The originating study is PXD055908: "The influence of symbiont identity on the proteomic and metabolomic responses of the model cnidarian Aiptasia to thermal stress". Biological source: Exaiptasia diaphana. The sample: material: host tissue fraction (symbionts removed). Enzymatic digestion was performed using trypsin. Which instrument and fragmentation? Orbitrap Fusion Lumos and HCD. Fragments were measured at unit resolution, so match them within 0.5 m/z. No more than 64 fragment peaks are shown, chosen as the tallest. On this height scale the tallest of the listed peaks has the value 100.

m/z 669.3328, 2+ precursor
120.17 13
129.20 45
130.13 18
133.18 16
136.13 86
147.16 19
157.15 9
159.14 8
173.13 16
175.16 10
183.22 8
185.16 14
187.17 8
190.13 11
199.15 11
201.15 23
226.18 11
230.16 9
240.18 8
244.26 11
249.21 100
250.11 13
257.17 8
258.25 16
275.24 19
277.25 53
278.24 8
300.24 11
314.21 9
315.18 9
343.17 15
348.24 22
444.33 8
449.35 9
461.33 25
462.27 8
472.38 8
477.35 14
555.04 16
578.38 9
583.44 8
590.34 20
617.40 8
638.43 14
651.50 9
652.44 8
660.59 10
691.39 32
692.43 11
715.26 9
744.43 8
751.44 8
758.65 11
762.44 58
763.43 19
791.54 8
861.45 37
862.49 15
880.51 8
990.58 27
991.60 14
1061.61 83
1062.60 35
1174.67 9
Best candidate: YLAEVATEGEQK
Certainty: very strong
Modified residues: none; Chemical formula: C58H92N14O22; Mass error: -0.0 ppm; Explained intensity: 60%; Backbone bonds with an ion: 10 of 11; Protein: 14-3-3 domain-containing protein (A0A913XG26); Precursor neutral mass: 1336.651 Da
Annotated peaks:
- 249.21: a2
- 1061.61: y10
- 762.44: y7
- 277.25: b2
- 129.20: y1-H2O
- 861.45: y8
- 1062.60: y10 13C
- 691.39: y6
- 990.58: y9
- 461.33: y4
- 348.24: b3
- 590.34: y5
- 763.43: y7 13C
- 275.24: y2
- 147.16: y1
- 258.25: y2-NH3
- 862.49: y8 13C
- 991.60: y9 13C
- 477.35: b4
- 692.43: y6 13C
- 660.59: p-H2O++
- 1174.67: y11
- 449.35: a4
- 257.17: y2-H2O
- 744.43: y7-H2O
- 462.27: y4 13C